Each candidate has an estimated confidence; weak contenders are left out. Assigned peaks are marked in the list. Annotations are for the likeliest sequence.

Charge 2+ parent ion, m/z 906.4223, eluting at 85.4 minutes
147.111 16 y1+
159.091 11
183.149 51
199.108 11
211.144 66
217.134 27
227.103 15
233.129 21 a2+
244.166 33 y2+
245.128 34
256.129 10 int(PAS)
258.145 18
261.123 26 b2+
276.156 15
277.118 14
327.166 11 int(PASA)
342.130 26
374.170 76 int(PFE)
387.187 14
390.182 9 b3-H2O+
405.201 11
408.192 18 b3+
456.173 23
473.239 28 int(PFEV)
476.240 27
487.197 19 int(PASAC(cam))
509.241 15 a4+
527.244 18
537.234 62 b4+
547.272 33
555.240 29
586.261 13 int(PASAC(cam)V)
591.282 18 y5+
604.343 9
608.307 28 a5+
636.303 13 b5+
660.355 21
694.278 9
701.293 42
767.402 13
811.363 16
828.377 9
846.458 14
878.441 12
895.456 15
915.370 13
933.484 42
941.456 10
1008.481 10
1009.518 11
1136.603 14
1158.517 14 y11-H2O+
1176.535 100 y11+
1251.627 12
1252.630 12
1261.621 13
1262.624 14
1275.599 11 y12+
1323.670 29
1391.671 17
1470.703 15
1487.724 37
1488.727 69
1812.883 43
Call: YPFEVPASAC(cam)VDMTPK, highly likely, 90%
Precursor mass error: +1.7 ppm
Matched intensity: 36%
Cleavages seen: 7 of 15
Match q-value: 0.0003
Source protein: Reelin domain-containing protein (g.28796, A0A1B6GM54)
Neutral mass: 1810.830 Da
Cleavage: one end was not made by the enzyme

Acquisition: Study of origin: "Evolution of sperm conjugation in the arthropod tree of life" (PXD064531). The enzyme used for digestion was trypsin. MS instrument: Orbitrap Fusion Lumos.